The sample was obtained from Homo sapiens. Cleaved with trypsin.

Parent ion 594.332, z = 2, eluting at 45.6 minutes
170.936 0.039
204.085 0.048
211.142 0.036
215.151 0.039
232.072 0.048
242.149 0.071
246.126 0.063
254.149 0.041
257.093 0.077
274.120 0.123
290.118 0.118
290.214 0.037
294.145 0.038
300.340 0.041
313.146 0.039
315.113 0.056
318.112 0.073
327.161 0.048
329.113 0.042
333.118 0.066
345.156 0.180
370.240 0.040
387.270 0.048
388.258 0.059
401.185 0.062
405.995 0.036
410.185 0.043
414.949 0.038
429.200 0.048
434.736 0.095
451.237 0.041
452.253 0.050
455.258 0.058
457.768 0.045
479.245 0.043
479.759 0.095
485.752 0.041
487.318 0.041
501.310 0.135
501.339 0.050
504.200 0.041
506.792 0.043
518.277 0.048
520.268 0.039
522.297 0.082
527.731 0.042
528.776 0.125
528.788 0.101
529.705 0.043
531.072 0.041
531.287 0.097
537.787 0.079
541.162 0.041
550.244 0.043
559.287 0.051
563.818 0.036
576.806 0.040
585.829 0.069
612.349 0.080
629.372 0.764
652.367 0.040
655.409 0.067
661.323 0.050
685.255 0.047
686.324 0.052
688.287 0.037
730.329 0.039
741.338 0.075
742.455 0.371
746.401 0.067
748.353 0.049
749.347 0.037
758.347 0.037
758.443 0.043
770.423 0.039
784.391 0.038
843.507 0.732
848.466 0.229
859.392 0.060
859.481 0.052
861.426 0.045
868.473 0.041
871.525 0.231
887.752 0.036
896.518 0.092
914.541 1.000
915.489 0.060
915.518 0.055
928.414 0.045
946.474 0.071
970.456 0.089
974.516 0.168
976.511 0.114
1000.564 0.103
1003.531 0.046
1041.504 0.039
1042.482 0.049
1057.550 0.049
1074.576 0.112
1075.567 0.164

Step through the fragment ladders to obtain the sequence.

With a charge of 2+, the precursor at m/z 594.332 amounts to 1186.649 Da as a neutral molecule.

y series, reading in from the C-terminus, initial value water plus a proton (19.018):
y? 387.270: +368.252 = an unresolved gap
y? 501.310: +114.040 = N
y? 629.372: +128.062 = Q
y? 742.455: +113.083 = L/I
y? 843.507: +101.052 = T
y? 914.541: +71.034 = A
y? 1074.576: +160.035 = C(+57.02)
Last y ion to MH+: 113.08 = L/I

Series: b; read from: N-terminus; start: a proton (1.007):
b2 274.120: +273.113 = a gap that may be C(+57.02) + L/I, or S + W (this step gives no order)
b3 345.156: +71.036 = A
b5 559.287: +214.131 = a gap that may be L/I + T (this step gives no order)

So far the sequence reads LC[Carbamidomethyl]ATLQN[368.252 Da], with masses in place of the unread parts. L stands for leucine or isoleucine, which have the same mass.

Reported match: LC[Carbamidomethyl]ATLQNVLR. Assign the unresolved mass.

VLR accounts for the 368.252 gap (calc. 368.254).
The whole peptide comes to 1186.649 Da, against 1186.649 measured.

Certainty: 99%
What each peak is: 232.072 -> int. C[Carbamidomethyl]A, 242.149 -> int. LQ, 246.126 -> a2, 274.120 -> b2, 345.156 -> b3, 370.240 -> y3-NH3, 387.270 -> y3, 455.258 -> int. LQNV, 457.768 -> y8^2, 501.310 -> y4, 528.788 -> y9-H2O^2, 537.787 -> y9^2, 559.287 -> b5, 585.829 -> p-NH3^2, 612.349 -> y5-NH3, 629.372 -> y5, 742.455 -> y6, 843.507 -> y7, 896.518 -> y8-H2O, 914.541 -> y8, 1057.550 -> y9-NH3, 1074.576 -> y9